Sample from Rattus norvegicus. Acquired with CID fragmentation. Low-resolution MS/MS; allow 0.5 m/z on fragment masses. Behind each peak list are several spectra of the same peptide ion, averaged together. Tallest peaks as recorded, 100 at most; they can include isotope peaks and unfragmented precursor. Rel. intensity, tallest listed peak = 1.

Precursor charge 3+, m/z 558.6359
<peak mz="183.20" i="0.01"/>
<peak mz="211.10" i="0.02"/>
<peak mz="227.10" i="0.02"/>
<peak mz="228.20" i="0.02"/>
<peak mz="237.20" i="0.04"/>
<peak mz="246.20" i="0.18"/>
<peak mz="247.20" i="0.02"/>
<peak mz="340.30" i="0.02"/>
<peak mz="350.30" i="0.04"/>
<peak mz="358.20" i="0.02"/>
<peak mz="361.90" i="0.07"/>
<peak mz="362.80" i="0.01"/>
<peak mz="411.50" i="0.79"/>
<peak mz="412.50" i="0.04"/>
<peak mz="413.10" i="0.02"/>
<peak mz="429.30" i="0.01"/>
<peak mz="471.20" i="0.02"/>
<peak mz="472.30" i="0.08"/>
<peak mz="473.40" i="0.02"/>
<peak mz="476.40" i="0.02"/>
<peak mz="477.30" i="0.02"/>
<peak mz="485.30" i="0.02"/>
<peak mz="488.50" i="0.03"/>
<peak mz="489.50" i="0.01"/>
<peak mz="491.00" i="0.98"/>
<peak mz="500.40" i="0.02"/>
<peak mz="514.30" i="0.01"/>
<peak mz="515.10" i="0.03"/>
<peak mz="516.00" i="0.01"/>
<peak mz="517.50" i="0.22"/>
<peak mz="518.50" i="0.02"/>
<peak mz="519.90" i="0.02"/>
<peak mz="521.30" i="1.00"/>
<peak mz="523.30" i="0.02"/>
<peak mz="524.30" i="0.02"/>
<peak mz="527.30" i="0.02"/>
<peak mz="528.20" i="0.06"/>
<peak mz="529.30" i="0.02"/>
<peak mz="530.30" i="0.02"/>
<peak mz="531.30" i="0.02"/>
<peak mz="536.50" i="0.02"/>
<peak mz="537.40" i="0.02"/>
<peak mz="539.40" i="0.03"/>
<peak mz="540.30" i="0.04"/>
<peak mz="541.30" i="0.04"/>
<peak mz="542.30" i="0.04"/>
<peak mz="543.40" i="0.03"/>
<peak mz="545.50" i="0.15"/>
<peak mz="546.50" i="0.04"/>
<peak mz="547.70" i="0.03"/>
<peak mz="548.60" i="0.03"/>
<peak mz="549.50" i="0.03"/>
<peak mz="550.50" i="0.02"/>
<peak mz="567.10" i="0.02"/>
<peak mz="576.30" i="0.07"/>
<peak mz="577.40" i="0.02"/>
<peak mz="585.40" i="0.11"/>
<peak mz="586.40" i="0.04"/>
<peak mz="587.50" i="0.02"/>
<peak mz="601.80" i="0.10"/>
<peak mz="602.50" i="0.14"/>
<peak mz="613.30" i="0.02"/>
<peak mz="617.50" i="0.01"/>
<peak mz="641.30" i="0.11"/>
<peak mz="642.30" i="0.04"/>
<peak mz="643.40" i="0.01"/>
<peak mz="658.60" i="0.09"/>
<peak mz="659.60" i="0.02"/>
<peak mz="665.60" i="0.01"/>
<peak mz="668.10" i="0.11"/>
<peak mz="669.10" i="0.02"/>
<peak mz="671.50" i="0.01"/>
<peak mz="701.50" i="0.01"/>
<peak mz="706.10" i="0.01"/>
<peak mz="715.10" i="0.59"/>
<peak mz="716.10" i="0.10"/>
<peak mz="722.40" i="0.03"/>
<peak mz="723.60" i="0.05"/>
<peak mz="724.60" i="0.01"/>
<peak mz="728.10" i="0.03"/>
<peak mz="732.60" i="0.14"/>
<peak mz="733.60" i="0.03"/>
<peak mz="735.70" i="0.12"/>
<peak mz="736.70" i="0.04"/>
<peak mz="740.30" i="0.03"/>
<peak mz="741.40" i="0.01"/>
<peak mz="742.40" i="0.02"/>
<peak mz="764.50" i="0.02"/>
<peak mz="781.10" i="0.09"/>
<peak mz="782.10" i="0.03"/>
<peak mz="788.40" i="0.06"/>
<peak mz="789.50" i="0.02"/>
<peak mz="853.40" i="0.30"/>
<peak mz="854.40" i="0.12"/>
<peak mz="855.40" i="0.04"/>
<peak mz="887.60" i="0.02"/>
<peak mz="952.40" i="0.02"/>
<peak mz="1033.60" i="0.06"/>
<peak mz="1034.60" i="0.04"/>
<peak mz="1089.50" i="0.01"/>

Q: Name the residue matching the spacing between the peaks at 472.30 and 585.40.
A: Observed difference: 113.10. Matching residue: leucine or isoleucine (L/I). Residue mass: 113.08.

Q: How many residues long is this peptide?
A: 15 residues long.

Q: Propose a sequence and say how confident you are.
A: IPEMAVPDVHLPEVK
Confidence in the match: firm, 99%
Runners-up: none

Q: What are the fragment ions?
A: {"246.20": "y2+", "472.30": "y4+", "585.40": "y5+", "722.40": "y6+", "411.50": "y7++", "1033.60": "y9+", "517.50": "y9++", "602.50": "y11++", "668.10": "y12++", "732.60": "y13++", "781.10": "y14++", "521.30": "y14+++", "542.30": "b5+", "641.30": "b6+", "853.40": "b8+", "545.50": "b10++", "601.80": "b11++", "715.10": "b13++", "764.50": "b14++", "473.40": "y4+ 13C", "586.40": "y5+ 13C", "642.30": "b6+ 13C", "854.40": "b8+ 13C", "1034.60": "y9+ 13C"}

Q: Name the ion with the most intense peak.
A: The peak at m/z 521.30 is the ion y14+++, which here means the last 14 residues (PEMAVPDVHLPEVK), charge 3+.

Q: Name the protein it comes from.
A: Periaxin (Prx, Q63425), residues 482 to 496.

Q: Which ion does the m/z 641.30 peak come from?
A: Ion: b6+. m/z: 641.30. Corresponds to the first 6 residues (IPEMAV), charge 1+.

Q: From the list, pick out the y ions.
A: y2, y4, y5, y6, y7, y9, y11, y12, y13 and y14.